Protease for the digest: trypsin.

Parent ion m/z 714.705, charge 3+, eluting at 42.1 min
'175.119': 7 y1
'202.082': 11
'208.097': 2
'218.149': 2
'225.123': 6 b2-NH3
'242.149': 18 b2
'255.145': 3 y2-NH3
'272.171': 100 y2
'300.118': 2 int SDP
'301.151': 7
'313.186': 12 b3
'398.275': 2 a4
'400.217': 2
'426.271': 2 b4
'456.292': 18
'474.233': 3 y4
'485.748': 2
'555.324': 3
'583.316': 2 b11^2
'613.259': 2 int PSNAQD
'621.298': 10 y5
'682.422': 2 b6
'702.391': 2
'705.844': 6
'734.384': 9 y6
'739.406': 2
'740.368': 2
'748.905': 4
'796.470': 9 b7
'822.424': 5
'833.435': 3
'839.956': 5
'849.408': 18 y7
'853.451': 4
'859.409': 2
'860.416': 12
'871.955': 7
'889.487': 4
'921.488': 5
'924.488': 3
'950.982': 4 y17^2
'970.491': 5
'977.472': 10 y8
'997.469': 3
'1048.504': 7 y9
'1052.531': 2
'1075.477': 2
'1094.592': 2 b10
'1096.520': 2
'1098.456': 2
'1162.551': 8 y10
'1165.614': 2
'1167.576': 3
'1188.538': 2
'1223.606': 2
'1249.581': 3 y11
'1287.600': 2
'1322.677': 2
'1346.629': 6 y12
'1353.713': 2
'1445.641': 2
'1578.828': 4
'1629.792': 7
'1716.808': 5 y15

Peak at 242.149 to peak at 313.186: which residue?
The residue matching the gap of 71.037 is alanine (A), residue mass 71.037.

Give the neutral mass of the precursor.
Neutral mass: 2141.093 Da; formula: (m/z − 1.00728) × 3.

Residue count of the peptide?
A total of 19 residues.

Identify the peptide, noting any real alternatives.
LQAIKQNPSNAQDLFSDPR
Certainty: very strong, 99%
Likely interfering peptide: SNVVVM[Oxidation]AATNRPNSIDPALR (3+, m/z 714.37): 202.082 (b2); 301.151 (b3); 400.217 (b4); 456.292 (y4); 1353.713 (y12)